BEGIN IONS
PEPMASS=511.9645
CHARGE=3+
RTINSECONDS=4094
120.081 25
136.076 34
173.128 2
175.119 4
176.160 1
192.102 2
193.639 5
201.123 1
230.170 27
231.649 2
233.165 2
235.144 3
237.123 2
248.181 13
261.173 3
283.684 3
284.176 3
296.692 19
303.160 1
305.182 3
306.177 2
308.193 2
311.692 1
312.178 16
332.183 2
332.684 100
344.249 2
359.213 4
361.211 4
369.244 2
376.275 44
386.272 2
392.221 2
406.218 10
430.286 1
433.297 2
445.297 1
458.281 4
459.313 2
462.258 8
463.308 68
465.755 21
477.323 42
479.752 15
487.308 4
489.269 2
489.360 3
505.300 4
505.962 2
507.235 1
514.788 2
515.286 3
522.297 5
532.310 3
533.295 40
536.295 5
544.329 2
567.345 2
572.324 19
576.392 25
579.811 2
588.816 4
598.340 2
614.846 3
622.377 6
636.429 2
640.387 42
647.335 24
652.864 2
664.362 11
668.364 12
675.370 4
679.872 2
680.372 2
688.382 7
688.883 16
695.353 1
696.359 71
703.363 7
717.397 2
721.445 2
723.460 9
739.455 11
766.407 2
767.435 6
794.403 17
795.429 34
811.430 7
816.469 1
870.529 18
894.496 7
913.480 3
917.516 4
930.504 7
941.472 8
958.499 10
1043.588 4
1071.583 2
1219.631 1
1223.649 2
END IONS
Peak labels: 120.081 [imm(F)], 136.076 [imm(Y)], 173.128 [internal IS-CO], 193.639 [b1^2+], 201.123 [internal IS], 230.170 [intact tag], 332.684 [b3^2+], 376.275 [y1], 386.272 [b1], 406.218 [b4^2+], 445.297 [y2-H2O], 463.308 [y2], 479.752 [b5^2+], 505.962 [prec-H2O^3+], 532.310 [b2-NH3], 536.295 [b6^2+], 576.392 [y3], 579.811 [b7^2+], 647.335 [b3-NH3], 664.362 [b3], 723.460 [y4], 794.403 [b4-NH3], 811.430 [b4], 870.529 [y5], 930.504 [a5], 941.472 [b5-NH3], 958.499 [b5], 1043.588 [a6], 1071.583 [b6]
Top candidate: (tmt)-RYDFFISK(tmt)
How sure: firm
Elemental formula: C68[13C]8H114N14[15N]2O17 | Explained intensity: 48% | Protein: Protein EFR3 homolog cmp44E (stmA, Q8IGJ0) | Protein positions: 165-172 | Organism: Drosophila melanogaster | Precursor neutral mass: 1532.872 Da | Stretches of unproven order: Y2-D3

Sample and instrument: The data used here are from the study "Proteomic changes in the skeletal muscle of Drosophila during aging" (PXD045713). Biological source: Drosophila melanogaster. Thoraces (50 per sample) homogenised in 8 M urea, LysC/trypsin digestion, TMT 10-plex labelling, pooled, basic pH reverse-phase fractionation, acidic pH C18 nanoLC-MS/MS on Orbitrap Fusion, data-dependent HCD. Sample conditions: run type: fraction series; strain: w1118; material: thorax (skeletal muscle), male; mixed conditions: age 1 week and 8 weeks; fraction: 11. Digestion enzyme: trypsin. The instrument was Orbitrap Fusion, and the fragmentation method was HCD.